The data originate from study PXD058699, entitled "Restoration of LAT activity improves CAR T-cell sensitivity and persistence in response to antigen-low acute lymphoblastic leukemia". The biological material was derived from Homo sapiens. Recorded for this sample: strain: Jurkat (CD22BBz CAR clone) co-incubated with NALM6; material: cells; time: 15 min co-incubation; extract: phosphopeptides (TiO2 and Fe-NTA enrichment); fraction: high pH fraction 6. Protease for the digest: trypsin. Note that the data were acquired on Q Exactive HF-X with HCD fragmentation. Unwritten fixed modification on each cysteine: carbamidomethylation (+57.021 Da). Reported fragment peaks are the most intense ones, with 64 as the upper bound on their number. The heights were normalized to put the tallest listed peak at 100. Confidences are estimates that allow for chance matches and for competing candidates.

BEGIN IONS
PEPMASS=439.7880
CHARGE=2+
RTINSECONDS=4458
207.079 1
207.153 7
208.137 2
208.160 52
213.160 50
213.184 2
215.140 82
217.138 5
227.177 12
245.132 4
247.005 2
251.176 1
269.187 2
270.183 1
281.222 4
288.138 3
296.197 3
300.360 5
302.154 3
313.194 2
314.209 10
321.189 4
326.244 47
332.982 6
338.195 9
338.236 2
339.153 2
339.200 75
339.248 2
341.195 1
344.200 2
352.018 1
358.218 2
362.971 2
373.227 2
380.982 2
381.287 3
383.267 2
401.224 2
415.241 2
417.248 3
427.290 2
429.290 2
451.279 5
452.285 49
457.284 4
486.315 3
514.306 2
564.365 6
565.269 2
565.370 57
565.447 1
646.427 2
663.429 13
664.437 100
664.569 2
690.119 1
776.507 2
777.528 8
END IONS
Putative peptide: TLVLLMGK[Label:2H(4)], probability 99%
Mods: a SILAC label on K8
Mass error: +0.7 ppm
Explained intensity: 83%
Backbone bonds with an ion: 6 of 7
Protein: Profilin-1 (PFN1, P07737)
Organism: Homo sapiens
Residues whose order the peaks leave open: G7-K8
Labelled peaks: 208.160 y2, 339.200 y3, 452.285 y4, 565.370 y5, 664.437 y6, 777.528 y7, 215.140 b2, 314.209 b3, 427.290 b4, 321.189 y3-H2O, 296.197 b3-H2O, 213.160 internal LV, 217.138 internal LM-CO, 227.177 internal LL, 245.132 internal LM, 302.154 internal LMG, 326.244 internal LVL, 358.218 internal LLM, 415.241 internal LLMG, 457.284 internal VLLM